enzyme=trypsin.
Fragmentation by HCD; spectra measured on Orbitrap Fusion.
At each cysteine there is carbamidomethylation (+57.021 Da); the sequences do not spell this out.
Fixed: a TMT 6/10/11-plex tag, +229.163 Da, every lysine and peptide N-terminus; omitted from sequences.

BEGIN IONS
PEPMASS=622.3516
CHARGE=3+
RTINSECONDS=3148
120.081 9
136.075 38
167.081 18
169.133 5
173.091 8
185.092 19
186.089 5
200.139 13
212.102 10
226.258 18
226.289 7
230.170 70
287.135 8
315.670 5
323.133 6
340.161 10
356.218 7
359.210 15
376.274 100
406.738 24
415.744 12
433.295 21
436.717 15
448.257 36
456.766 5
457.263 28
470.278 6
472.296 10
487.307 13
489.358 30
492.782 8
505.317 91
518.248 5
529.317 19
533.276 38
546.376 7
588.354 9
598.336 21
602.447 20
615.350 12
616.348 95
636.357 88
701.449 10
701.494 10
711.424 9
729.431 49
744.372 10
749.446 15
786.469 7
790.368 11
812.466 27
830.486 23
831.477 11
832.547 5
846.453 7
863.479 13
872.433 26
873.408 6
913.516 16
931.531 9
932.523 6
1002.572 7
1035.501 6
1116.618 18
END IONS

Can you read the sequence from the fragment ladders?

The precursor, m/z 622.3516 with charge state 3+, has neutral mass 1864.033 Da.

Reading from the C-terminal end, the y series starts at water plus a proton (19.018):
y1 376.274: +357.256 = K(+229.16)
y2 505.317: +129.043 = E
y3 636.357: +131.040 = M
y4 749.446: +113.089 = L/I
y5 863.479: +114.033 = N
Mass difference, last y ion to MH+: 1001.56 = a gap of unknown composition

b series | from N-terminus | start H+ (1.007):
b1 359.210: +358.203 = E with the terminal +229.16
b2 472.296: +113.086 = L/I
b3 529.317: +57.021 = G
b4 616.348: +87.031 = S
b5 729.431: +113.083 = L/I
b6 830.486: +101.055 = T
b7 931.531: +101.045 = T
b8 1002.572: +71.041 = A
b9 1116.618: +114.046 = N

Peptide match ELGSLTTANLMEK; calc. mass 1864.038 Da. Note that the steps do not separate L from I.

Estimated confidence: 0.99
What each peak is:
y1 376.274
y2 505.317
y3 636.357
y4 749.446
y5 863.479
b1 359.210
b2 472.296
b3 529.317
b4 616.348
b5 729.431
b6 830.486
b7 931.531
b8 1002.572
b9 1116.618
y2-H2O 487.307
y5-NH3 846.453
b4-H2O 598.336
b5-H2O 711.424
b6-H2O 812.466
b7-H2O 913.516
a4 588.354
TA internal 173.091
AN internal 186.089
TAN internal 287.135
cleaved tag 230.170